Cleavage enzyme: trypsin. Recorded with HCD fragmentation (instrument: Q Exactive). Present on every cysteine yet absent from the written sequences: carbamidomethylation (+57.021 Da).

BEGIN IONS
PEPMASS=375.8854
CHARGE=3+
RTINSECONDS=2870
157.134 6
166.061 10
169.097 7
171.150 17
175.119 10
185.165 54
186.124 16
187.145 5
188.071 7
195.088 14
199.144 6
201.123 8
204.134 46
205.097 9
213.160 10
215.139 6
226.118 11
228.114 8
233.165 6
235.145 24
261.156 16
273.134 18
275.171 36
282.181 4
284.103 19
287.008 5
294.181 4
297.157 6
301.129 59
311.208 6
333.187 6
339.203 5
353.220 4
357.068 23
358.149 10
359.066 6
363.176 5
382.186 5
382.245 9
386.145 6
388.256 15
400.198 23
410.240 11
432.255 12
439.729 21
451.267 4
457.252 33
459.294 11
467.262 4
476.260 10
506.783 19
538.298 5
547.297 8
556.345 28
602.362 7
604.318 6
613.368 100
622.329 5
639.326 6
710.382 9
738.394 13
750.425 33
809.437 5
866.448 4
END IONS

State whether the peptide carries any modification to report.
Nope.

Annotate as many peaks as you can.
204.134	y2
275.171	y3
388.256	y4
459.294	y5
556.345	y6
613.368	y7
750.425	y8
457.252	y9^2
506.783	y10^2
213.160	b2
738.394	b7
186.124	y2-18
185.165	a2
169.097	int. PA
195.088	int. HG
226.118	int. GPA
273.134	int. YH-28
282.181	int. PAL
301.129	int. YH
339.203	int. GPAL
353.220	int. PALA
358.149	int. YHG
363.176	int. HGPA
400.198	int. VYH
410.240	int. PALAG

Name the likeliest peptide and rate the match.
IVYHGPALAGK
ID confidence: 0.99
Runners-up: none in contention

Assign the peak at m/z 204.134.
mz=204.134; ion=y2; description=the last 2 residues (GK), charge 1+

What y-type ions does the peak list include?
y2, y3, y4, y5, y6, y7, y8, y9 and y10.

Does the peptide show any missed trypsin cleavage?
Count: 0.

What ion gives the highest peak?
The m/z 613.368 peak is y7, meaning the last 7 residues (GPALAGK), charge 1+.